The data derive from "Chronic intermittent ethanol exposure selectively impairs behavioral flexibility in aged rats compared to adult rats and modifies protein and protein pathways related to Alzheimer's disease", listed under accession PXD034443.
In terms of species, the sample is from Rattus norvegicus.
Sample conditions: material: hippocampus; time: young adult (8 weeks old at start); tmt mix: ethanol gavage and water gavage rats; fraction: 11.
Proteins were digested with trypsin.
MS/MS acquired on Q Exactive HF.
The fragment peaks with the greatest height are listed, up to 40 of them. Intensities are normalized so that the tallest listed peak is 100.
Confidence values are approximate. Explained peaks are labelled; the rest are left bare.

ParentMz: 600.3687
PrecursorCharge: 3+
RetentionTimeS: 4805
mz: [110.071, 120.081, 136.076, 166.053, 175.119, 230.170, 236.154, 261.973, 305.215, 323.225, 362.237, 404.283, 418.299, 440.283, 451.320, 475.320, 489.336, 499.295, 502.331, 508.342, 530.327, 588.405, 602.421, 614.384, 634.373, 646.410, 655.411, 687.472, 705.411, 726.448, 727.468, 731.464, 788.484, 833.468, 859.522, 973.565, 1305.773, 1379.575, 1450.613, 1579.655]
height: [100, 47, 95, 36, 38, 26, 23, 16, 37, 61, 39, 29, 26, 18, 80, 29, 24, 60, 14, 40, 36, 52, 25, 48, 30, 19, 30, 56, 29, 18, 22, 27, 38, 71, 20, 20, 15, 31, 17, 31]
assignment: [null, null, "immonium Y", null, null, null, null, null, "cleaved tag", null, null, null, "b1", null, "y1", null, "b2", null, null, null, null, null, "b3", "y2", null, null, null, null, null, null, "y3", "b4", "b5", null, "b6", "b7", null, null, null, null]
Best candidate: (+304.21)-IALEGANVIYK(+304.21)
Estimated confidence: confident
Modifications: a TMTpro tag on the N-terminus and a TMTpro tag on K11; Share of listed intensity explained: 31%; Cleavages seen: 10 of 10; Precursor neutral mass: 1798.084 Da